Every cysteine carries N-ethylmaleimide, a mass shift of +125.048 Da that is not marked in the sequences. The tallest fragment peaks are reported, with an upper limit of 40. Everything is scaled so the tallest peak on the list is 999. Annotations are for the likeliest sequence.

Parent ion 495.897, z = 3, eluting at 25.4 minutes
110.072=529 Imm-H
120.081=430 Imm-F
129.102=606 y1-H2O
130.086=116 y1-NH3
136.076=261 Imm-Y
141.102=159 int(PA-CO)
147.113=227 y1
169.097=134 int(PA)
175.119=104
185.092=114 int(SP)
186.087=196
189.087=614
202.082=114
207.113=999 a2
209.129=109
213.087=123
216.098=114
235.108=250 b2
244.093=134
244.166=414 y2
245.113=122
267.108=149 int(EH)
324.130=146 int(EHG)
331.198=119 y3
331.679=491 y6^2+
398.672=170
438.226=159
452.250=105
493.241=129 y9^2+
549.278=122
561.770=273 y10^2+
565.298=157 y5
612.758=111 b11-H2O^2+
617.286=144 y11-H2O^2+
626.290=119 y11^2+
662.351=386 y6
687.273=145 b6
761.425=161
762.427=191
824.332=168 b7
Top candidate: SFEHGEHPAYSPK
ID confidence: firm, 99%
Alternative assignments: nothing close
Calculated monoisotopic mass: 1484.6684 Da
Share of listed intensity explained: 73%
Backbone bonds with an ion: 9 of 12
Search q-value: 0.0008
Protein's organism: Caenorhabditis elegans
Precursor neutral mass: 1484.669 Da
Order taken from the database: S1-F2, G5-E6, A9-Y10

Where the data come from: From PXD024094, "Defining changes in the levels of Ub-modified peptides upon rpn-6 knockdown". Species sampled: Caenorhabditis elegans. Study of how proteasome loss changes ubiquitinated peptides in young adult Caenorhabditis elegans. Day-5 adult worms were fed control vector RNAi or rpn-6 RNAi, and diGly-modified peptides were enriched and quantified label-free. Protease: trypsin. Instrument used: Q Exactive HF. Fragmentation used: HCD.